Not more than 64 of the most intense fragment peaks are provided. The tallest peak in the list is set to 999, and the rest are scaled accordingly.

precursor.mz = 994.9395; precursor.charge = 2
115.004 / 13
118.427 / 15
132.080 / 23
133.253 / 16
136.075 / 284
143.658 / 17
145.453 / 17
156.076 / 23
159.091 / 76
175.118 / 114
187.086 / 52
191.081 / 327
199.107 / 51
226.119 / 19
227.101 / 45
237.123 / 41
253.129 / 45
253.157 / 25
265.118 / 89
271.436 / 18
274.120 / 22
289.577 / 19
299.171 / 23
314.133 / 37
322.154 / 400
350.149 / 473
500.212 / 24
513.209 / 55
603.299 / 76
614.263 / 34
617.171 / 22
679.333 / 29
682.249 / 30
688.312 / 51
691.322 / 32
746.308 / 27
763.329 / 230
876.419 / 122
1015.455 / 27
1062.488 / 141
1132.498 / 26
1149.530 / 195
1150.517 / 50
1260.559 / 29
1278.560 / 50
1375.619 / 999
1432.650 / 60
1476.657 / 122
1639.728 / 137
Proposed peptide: YWYTPESWIC[Carbamidomethyl]GGQWR
Estimated confidence: 99%
Formula: C94H121N23O24S; Precursor error: -1.6 ppm; Intensity explained: 81%; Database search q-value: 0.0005; Neutral mass: 1987.864 Da; Order taken from the database: Y1-W2, G11-W14
Labelled peaks:
mz,ion
1375.619,y11
350.149,b2
322.154,a2
136.075,imm. Y
763.329,y6
1149.530,y9
1062.488,y8
1639.728,y13
1476.657,y12
876.419,y7
175.118,y1
265.118,int. YT
603.299,y5
159.091,imm. W
513.209,b3
199.107,int. TP
688.312,y11++
1278.560,y10
227.101,int. PE
237.123,int. YT-CO
314.133,int. PES
614.263,b4
1260.559,y10-H2O
746.308,y6-NH3
1132.498,y9-NH3
500.212,int. PESW
274.120,int. SW

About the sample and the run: The digesting enzyme was trypsin. The experiment used Orbitrap Fusion Lumos as its mass spectrometer.